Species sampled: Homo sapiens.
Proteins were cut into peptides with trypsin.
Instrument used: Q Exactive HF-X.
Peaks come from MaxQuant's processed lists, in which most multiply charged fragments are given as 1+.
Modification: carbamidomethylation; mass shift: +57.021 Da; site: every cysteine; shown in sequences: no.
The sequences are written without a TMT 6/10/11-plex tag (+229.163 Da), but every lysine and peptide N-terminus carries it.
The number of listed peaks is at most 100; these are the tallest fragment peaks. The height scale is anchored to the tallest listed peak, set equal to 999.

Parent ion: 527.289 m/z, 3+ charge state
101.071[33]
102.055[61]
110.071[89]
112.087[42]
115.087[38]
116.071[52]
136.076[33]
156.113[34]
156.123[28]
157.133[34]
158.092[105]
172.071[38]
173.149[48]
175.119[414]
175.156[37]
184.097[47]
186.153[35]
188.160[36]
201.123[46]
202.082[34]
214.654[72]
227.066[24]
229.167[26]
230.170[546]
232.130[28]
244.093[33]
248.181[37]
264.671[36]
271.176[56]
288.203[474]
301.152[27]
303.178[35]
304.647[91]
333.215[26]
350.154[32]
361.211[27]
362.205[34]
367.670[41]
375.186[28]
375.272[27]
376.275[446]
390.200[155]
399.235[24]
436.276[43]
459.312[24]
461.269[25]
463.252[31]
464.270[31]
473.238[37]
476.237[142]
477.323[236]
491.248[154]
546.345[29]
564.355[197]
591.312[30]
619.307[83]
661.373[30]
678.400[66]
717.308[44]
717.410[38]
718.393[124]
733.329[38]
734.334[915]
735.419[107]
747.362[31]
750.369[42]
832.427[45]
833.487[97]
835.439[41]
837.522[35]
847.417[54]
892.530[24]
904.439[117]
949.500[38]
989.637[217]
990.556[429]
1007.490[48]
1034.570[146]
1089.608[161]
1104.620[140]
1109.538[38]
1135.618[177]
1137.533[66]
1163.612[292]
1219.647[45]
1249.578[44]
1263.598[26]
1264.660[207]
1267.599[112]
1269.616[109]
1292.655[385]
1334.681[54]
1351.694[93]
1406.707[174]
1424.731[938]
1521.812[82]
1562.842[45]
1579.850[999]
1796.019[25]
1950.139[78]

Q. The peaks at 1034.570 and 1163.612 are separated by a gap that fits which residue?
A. The gap comes to 129.042. The residue that fits is glutamate (E), residue mass 129.043.

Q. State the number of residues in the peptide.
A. Residue count: 9.

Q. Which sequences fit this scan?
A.
* MDKSNEELR 99%

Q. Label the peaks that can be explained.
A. y1 at 175.119, y2 at 288.203, y6 at 747.362, y7 at 1104.620, y8 at 1219.647, b1 at 361.211, b2 at 476.237, b5 at 1034.570, b6 at 1163.612, b7 at 1292.655, y1-17 at 158.092, y2-17 at 271.176, y3-18 at 399.235, a1 at 333.215, a6 at 1135.618, a7 at 1264.660, precursor at 1579.850, immonium E at 102.055, immonium R-17 at 112.087, intact tag at 230.170

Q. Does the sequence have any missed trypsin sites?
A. Missed cleavages: 1; C-terminal to K3.

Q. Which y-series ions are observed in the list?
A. y1, y2, y6, y7 and y8.